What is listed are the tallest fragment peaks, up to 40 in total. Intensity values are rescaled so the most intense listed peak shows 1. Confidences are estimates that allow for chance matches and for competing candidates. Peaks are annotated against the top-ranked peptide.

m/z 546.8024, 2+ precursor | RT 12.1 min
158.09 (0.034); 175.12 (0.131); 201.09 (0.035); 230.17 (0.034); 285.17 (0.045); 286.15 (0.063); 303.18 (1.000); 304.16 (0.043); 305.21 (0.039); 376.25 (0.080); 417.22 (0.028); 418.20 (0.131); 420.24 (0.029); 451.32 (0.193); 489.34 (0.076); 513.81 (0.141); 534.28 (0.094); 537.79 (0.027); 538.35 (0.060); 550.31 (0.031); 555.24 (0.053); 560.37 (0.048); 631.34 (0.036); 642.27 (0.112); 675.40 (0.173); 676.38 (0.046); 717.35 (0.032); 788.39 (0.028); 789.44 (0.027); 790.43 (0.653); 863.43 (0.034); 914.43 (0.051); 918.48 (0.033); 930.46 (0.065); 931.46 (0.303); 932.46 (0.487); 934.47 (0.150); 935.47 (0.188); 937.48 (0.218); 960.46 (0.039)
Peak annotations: 158.09 = y1-NH3, 175.12 = y1, 285.17 = y2-H2O, 286.15 = y2-NH3, 303.18 = y2, 305.21 = intact tag, 376.25 = b1, 418.20 = y3, 489.34 = b2, 537.79 = prec-H2O^2+, 560.37 = b3, 675.40 = b4, 717.35 = y6, 790.43 = b5, 918.48 = b6
Top hit: (tmtpro)-AIADDQR
Confidence: 99%
Alternatives: -
Mods: a TMTpro tag on the N-terminus
Chemical formula: C39[13C]7H78N12[15N]2O16
Monoisotopic mass: 1091.5896 Da
Share of listed intensity explained: 50%
Backbone bonds with an ion: 6 of 6
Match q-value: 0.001
Observed mass: 1091.590 Da
Order not fixed by the main ion series: none

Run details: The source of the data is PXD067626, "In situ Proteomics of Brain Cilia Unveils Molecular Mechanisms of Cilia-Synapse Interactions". The sample is from Mus musculus. Recorded for this sample: extract: streptavidin-enriched biotinylated proteins; fraction: fraction 1. Digestion was done with trypsin. The fragmentation method was HCD.